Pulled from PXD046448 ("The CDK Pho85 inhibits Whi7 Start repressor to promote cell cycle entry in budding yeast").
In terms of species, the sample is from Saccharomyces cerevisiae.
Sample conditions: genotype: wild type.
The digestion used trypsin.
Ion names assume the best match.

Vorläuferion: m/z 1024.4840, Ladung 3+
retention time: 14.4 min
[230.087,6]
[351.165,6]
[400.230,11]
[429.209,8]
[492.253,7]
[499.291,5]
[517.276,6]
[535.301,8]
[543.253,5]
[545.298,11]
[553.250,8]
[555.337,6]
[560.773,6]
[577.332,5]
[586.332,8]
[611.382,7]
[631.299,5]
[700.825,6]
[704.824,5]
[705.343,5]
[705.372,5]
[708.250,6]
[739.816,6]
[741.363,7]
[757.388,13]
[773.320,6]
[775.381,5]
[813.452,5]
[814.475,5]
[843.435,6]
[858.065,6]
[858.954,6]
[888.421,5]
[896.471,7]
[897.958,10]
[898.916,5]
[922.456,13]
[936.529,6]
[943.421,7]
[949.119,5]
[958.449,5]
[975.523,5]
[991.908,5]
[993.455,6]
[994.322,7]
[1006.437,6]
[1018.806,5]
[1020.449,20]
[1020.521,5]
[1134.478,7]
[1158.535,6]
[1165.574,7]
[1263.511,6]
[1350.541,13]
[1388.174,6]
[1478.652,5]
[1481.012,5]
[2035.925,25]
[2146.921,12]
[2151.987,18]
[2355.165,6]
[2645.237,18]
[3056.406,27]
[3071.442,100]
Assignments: y18 (2151.987) | b4 (429.209) | b5 +N (543.253) | b7 +TL (757.388) | b9^2 +YL (517.276) | parent-NH3^3 (1018.806) | parent (3071.442)
Candidates, best first:
  DNAKNTLYLQM(ox)SSLKSEDTALYYC(cam)AR: 60%
Measured neutral mass: 3070.430 Da